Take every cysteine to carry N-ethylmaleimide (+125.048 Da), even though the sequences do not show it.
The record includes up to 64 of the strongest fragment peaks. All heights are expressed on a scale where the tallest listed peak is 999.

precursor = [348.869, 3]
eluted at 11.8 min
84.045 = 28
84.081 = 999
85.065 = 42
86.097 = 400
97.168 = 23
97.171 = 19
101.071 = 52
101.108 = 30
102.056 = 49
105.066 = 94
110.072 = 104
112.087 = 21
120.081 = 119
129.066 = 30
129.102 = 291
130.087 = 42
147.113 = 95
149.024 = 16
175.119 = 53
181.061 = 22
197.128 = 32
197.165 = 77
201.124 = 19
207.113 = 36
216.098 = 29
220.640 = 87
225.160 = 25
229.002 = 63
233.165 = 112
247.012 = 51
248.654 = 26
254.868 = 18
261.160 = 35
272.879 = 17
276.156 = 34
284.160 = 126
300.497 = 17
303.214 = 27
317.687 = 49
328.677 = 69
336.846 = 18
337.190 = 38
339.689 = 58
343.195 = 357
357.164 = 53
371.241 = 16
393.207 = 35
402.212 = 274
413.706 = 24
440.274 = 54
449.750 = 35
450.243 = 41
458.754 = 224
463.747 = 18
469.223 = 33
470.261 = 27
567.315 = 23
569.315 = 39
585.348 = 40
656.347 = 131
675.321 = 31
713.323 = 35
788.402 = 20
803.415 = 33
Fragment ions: y1 147.113, y2 303.214, y3 440.274, y3++ 220.640, y4 569.315, y5 656.347, y5++ 328.677, y6 803.415, y6++ 402.212, y7++ 458.754, b7++ 449.750, y1-H2O 129.102, y1-NH3 130.087, y4-H2O++ 276.156, y6-H2O++ 393.207, y7-NH3++ 450.243, b2-NH3 225.160, b3-H2O 371.241, a1 101.108, prec-NH3+++ 343.195, internal IF-CO 233.165, internal IF 261.160, immonium E-H2O 84.045, immonium K-NH3 84.081, immonium L/I 86.097, immonium E 102.056, immonium H 110.072, immonium R-NH3 112.087, immonium F 120.081
Peptide: KIFSEHRK
Confidence: very high
Calculated mass: 1043.5876 Da; Intensity explained: 74%; Backbone bonds with an ion: 7 of 7; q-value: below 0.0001; Source protein: Rhea, isoform B (rhea, Q9VSL8); Residues: 287-294

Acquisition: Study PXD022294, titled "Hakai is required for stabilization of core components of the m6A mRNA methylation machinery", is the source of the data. Sample from Drosophila melanogaster. Experimental condition: strain: S2R+; material: cells; genotype: control knockdown (lacZ dsRNA). The protein sample was treated with trypsin for digestion. Fragmentation: HCD; instrument: Q Exactive Plus.